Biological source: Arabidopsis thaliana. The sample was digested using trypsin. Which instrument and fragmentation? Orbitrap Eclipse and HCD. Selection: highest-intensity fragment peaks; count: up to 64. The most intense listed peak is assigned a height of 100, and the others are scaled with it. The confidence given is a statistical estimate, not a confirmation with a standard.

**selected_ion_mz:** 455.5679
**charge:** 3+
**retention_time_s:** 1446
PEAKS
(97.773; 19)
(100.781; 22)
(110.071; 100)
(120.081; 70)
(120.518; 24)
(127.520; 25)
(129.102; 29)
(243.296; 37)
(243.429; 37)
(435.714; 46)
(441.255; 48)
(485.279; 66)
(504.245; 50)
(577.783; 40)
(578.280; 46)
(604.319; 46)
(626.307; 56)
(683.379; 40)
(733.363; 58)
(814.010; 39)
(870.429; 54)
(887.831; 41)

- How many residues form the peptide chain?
  Its length is 11 residues.

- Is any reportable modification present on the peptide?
  No, there is none to report.

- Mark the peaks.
  604.319 is y5 | 733.363 is y6 | 870.429 is y7 | 435.714 is y7²⁺ | 504.245 is y8²⁺ | 577.783 is y9²⁺ | 626.307 is y10²⁺ | 110.071 is imm. H | 120.081 is imm. F | 578.280 is y9²⁺+i

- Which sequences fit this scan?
  IPFHHEMAQVR - almost certain

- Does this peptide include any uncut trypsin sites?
  No site was missed.

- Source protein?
  Clavaminate synthase-like protein At3g21360 (At3g21360, Q9LIG0), residues 117 to 127; number of other genes with the same peptide: 4.